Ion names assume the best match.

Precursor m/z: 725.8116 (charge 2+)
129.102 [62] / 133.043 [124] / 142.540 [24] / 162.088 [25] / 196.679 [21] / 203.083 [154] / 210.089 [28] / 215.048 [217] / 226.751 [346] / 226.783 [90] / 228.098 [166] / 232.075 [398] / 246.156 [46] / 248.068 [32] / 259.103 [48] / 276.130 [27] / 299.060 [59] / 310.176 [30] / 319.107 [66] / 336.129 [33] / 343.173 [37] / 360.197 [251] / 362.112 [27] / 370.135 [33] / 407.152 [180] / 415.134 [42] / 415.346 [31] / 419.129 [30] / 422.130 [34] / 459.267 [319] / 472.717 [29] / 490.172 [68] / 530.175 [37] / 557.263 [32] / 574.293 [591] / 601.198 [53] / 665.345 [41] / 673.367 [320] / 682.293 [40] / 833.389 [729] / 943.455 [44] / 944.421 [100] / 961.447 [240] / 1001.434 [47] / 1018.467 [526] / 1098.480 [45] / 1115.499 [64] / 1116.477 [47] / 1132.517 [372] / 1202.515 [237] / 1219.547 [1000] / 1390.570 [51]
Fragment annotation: 246.156 y(2) +RA | 360.197 y(3) +N | 459.267 y(4) +V | 574.293 y(5) +D | 673.367 y(6) +V | 833.389 y(7) +C[Carbamidomethyl] | 961.447 y(8) +Q | 1018.467 y(9) +G | 1132.517 y(10) +N | 1219.547 y(11) +S | 232.075 b(2) +AC[Carbamidomethyl] | 319.107 b(3) +S | 490.172 b(5) +NG | 343.173 y(3)-NH3 | 557.263 y(5)-NH3 | 944.421 y(8)-NH3 | 472.717 y(8)-NH3++ | 1001.434 y(9)-NH3 | 1115.499 y(10)-NH3 | 1202.515 y(11)-NH3 | 415.134 b(4)-H2O | 601.198 b(6)-NH3 | 248.068 C[Carbamidomethyl]S internal | 259.103 SNG internal | 362.112 C[Carbamidomethyl]SN internal | 133.043 imm C(cam)
Ranking:
1) AC[Carbamidomethyl]SNGQC[Carbamidomethyl]VDVNRA	99%
Modified residues: carbamidomethylation on C2 and carbamidomethylation on C7
Intensity explained: 75%
Bonds covered: 10 of 12
Protein: Snake venom metalloproteinase (A0A1L8D5X9)
Position in protein: 598-610
Observed mass: 1449.609 Da
Specificity: one end was not made by the enzyme
Residues the ladder does not order: A1-C2, R12-A13

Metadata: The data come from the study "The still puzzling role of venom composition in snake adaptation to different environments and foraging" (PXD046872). The sample: material: venom (pooled per species); extract: in-solution tryptic digest (FASP); setting: wild-caught, Amazon rainforest. Enzyme used for proteolysis: trypsin. What were the spectra measured on? Orbitrap Exploris 480.